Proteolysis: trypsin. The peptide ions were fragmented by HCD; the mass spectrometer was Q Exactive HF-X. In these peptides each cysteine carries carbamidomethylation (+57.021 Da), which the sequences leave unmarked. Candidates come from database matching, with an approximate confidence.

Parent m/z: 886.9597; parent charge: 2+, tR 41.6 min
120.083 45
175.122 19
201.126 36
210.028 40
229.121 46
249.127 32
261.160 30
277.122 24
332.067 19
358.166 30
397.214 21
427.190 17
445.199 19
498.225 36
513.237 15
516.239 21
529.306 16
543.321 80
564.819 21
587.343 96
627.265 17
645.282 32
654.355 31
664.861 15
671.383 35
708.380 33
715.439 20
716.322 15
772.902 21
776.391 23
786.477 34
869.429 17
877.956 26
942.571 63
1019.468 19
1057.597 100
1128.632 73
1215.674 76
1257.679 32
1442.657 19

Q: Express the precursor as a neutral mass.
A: 1771.905 Da, found by subtracting 1.00728 from the m/z and multiplying the difference by 2.

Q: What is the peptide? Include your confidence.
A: DLESAEAN(deam)GVAKPMLAR
Confidence in the match: secure

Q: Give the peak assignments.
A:
175.12	y1
201.13	a2
229.12	b2
358.17	b3
427.19	b4-H2O
445.20	b4
498.23	b5-H2O
516.24	b5
529.31	y10++
564.82	y11++
587.34	y5
627.27	b6-H2O
645.28	b6
664.86	y13++
708.38	y14++
715.44	y6
716.32	b7
772.90	y15++
786.48	y7
877.96	parent-H2O++
942.57	y9
1057.60	y10
1128.63	y11
1257.68	y12

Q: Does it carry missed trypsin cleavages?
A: Zero missed sites.

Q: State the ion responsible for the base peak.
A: m/z 1057.597 corresponds to y10, i.e. the last 10 residues (NGVAKPMLAR), charge 1+.

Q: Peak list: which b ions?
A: b2, b3, b4, b5, b6 and b7.

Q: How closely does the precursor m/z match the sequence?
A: Error in ppm: +15.4 (calculated m/z 886.9460).